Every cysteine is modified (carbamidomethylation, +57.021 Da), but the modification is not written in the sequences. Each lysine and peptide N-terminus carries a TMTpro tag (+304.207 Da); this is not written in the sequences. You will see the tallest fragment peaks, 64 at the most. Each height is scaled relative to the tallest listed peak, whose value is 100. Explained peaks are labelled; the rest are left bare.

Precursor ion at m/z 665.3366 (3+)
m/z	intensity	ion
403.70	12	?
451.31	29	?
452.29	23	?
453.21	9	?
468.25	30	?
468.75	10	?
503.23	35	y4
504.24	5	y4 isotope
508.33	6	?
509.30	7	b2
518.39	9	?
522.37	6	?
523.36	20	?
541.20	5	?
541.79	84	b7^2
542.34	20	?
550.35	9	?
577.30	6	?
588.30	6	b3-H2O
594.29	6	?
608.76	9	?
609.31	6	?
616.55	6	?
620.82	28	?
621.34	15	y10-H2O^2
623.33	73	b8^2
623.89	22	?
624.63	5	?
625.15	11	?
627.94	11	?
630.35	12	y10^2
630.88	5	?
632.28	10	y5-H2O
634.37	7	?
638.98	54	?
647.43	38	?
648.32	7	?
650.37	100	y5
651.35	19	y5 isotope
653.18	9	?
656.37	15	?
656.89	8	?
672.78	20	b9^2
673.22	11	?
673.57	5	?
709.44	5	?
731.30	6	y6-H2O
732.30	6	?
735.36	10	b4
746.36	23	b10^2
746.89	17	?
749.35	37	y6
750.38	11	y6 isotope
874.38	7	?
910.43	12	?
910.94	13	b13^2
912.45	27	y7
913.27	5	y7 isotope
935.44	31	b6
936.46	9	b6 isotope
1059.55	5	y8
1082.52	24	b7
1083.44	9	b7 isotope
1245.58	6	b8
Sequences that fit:
* FGPEAEFYVFDNVR, probability 99%
Mass error: -1.3 ppm
Matched intensity: 54%
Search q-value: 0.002
Order not shown by the fragments: F1-G2, P3-E4, A5-E6, D11-V13

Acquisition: Sample species: Streptomyces formicae. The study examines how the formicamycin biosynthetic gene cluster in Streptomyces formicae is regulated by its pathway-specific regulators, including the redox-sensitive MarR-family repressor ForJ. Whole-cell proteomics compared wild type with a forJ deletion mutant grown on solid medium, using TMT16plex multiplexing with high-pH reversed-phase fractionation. Sample details: material: whole-cell biomass; medium: SFM agar; time: 5 days growth. The proteins had been digested by trypsin. Acquired on Orbitrap Eclipse with CID. The fragment scans are low resolution (about ±0.5 m/z).